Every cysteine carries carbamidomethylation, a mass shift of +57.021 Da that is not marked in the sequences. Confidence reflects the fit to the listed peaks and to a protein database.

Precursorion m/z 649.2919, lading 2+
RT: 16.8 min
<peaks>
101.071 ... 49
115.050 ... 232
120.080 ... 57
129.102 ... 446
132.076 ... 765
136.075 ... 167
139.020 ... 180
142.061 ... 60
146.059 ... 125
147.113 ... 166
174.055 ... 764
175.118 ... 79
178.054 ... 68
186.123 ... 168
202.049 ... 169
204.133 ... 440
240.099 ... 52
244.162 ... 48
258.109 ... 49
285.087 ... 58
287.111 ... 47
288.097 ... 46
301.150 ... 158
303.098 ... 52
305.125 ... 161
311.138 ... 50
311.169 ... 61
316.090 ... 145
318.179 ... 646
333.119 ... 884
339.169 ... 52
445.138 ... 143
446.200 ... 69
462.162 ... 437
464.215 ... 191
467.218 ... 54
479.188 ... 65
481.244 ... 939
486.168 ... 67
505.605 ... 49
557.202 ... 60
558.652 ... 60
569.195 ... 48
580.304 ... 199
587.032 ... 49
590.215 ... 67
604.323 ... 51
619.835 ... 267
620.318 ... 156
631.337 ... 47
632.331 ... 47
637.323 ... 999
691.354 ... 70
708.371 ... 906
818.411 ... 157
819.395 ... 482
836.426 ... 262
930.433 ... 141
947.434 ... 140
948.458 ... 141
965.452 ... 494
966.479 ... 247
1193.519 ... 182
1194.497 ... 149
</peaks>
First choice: NW[+31.9898]EQAGVYNGK, 0.90
Molecular formula: C56H80N16O20 | Precursor error: -3.3 ppm | Share of listed intensity explained: 64% | Bond coverage: 9 of 10 | Source protein: Bacillopeptidase F (bpr, P16397) | Location: 734-744
Peak labels: {"y6": 637.32, "y4": 481.24, "y7": 708.37, "b2": 333.12, "y3": 318.18, "y9": 965.45, "y8-17": 819.40, "y1-18": 129.10, "y2": 204.13, "b3": 462.16, "y8": 836.43, "y5": 580.30, "y4-17": 464.22, "y2-18": 186.12, "Imm-Y": 136.08, "y1": 147.11, "a2": 305.13, "y3-17": 301.15, "b2-17": 316.09, "b3-17": 445.14, "y9-17": 948.46, "y7-17": 691.35, "b4": 590.22, "EQ-18 internal": 240.10, "EQ internal": 258.11, "Imm-Q": 101.07}

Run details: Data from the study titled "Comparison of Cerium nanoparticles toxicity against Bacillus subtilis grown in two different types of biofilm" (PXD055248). Organism: Bacillus subtilis. Sample conditions: strain: NCIB3610. The protein sample was treated with trypsin for digestion. For these measurements the instrument was Q Exactive.